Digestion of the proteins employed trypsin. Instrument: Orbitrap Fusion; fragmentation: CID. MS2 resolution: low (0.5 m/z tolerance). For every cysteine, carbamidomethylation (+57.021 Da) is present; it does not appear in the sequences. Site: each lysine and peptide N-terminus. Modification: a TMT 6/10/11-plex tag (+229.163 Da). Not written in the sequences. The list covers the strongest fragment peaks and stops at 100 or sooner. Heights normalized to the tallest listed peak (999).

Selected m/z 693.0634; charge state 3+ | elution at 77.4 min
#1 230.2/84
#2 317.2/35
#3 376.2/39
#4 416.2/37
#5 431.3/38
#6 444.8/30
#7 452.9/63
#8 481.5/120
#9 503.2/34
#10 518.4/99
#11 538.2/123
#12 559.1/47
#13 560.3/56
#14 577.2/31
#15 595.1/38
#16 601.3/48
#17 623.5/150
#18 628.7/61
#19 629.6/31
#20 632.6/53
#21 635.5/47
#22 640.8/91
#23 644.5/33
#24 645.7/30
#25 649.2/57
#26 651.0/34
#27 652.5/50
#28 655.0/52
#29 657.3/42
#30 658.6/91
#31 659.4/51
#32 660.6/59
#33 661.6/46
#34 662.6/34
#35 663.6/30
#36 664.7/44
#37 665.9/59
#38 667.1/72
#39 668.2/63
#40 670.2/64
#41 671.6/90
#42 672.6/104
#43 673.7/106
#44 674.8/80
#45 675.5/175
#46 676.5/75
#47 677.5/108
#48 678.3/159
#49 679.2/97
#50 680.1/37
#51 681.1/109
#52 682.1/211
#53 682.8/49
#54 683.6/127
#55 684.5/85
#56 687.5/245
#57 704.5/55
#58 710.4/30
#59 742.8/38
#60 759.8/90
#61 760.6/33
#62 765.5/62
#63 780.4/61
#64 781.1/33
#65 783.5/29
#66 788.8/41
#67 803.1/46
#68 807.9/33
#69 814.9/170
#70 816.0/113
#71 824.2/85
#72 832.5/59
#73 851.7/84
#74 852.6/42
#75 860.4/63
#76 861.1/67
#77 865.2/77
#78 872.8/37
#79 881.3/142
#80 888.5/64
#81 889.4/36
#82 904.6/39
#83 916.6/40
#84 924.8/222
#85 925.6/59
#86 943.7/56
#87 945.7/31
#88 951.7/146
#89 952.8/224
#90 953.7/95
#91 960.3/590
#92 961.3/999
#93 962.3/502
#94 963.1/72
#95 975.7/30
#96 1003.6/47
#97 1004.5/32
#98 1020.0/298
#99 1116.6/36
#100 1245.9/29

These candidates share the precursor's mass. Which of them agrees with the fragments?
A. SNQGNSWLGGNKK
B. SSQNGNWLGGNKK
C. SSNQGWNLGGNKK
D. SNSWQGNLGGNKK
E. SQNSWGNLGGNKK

Best fit: D

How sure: almost certain, 99%
Fragment annotation: 376.2 -> y1, 904.6 -> y4, 961.3 -> y5, 481.5 -> y5(2+), 538.2 -> y6(2+), 1245.9 -> y8, 623.5 -> y8(2+), 824.2 -> y11(2+), 881.3 -> y12(2+), 317.2 -> b1, 431.3 -> b2, 518.4 -> b3, 704.5 -> b4, 832.5 -> b5, 1003.6 -> b7, 1116.6 -> b8, 672.6 -> b11(2+), 851.7 -> b12(2+), 962.3 -> y5+i, 1004.5 -> b7+i